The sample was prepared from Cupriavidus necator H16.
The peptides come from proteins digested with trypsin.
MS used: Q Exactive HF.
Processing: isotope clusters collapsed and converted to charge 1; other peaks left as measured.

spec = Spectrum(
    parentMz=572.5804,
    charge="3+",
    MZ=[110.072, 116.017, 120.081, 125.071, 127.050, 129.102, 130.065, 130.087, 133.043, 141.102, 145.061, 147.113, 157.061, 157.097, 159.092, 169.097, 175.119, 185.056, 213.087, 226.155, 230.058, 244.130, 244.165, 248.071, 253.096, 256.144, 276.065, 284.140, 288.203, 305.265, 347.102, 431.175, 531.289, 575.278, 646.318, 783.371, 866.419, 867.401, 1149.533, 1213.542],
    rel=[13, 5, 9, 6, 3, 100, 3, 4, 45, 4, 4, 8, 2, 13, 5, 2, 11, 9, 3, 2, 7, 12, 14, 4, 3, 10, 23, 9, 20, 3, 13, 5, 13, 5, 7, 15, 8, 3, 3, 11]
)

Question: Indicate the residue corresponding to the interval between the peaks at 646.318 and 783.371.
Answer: The spacing of 137.053 matches histidine (H), whose residue mass is 137.059.

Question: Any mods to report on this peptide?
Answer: Yes. Modification list: carbamidomethylation on C3 and oxidation on M8.

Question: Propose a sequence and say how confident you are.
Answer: GVC[Carbamidomethyl]DAPWM[Oxidation]HDGGEIR 95%

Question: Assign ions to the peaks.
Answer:
imm(H)	110.072
a2	129.102
imm(C(cam))	133.043
internal AP-CO	141.102
b2	157.097
imm(W)	159.092
internal AP	169.097
y1	175.119
internal C[Carbamidomethyl]D-CO	248.071
internal PW-CO	256.144
internal C[Carbamidomethyl]D	276.065
internal PW	284.140
y2	288.203
internal C[Carbamidomethyl]DA	347.102
internal PWM[Oxidation]	431.175
y5	531.289
y6	646.318
y7	783.371
y10	1213.542